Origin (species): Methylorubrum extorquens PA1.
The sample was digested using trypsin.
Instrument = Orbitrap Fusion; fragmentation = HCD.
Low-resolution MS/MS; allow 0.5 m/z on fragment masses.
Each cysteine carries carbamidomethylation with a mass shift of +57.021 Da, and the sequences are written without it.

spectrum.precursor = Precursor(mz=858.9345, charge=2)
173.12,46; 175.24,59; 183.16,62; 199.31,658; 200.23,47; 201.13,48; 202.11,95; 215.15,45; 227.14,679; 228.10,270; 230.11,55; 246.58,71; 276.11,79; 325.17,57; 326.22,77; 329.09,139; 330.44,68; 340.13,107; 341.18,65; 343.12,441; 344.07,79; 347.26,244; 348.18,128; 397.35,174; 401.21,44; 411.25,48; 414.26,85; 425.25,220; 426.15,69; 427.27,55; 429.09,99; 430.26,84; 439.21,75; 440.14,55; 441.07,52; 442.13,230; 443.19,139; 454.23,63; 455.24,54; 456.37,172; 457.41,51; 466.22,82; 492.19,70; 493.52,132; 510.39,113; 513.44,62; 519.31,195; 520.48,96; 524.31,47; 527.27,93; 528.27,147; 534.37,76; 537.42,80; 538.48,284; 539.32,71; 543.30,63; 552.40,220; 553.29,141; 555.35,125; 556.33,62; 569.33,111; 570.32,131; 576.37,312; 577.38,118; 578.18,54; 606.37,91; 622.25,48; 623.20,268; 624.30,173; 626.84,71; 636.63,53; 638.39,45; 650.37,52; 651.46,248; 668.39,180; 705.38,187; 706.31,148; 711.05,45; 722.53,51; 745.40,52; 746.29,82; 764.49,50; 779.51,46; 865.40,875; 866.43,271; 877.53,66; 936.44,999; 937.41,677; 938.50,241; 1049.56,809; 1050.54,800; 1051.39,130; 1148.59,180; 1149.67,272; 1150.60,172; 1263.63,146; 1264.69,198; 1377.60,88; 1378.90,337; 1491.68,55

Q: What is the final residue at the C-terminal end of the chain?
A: Arginine [R].

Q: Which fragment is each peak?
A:
y1: 175.24
y2: 276.11
y3: 347.26
y5: 519.31
y6: 576.37
y7: 705.38
y8: 865.40
y9: 936.44
y10: 1049.56
y11: 1148.59
y12: 1263.63
y13: 1377.60
b2: 227.14
b4: 454.23
b5: 569.33
b6: 668.39
b5-17: 552.40
b6-18: 650.37
b6-17: 651.46
b7-17: 764.49
a2: 199.31
y6 13C: 577.38
y8 13C: 866.43
y9 13C: 937.41

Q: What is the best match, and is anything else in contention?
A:
#1 LLLNDVLACEGGDATR | very strong, 99%